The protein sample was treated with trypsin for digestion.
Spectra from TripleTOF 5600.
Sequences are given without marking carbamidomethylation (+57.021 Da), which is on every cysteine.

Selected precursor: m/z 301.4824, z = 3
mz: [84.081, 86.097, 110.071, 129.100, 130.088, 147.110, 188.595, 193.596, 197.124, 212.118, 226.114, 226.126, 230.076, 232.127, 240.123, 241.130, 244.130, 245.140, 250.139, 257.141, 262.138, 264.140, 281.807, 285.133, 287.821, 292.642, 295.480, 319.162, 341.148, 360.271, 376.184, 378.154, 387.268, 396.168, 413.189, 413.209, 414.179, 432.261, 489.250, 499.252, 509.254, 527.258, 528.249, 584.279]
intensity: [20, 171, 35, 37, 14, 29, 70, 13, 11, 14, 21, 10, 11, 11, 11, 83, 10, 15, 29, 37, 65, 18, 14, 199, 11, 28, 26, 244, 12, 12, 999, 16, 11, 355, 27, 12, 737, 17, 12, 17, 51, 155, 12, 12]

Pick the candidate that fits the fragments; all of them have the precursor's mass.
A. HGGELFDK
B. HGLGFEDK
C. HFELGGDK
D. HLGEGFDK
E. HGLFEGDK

C, HFELGGDK.

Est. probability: 99%
Peak labels:
imm K-NH3: 84.081
imm L/I: 86.097
imm H: 110.071
y(1)-H2O: 129.100
y(1)-NH3: 130.088
y(1): 147.110
y(4) 2+: 188.595
int(GGD): 230.076
y(2)-H2O: 244.130
y(5) 2+: 245.140
a(2): 257.141
y(2): 262.138
b(2): 285.133
b(5) 2+: 292.642
precursor-H2O 3+: 295.480
y(3): 319.162
y(4): 376.184
b(3)-H2O: 396.168
b(3): 414.179
b(4)-H2O: 509.254
b(4): 527.258
b(5): 584.279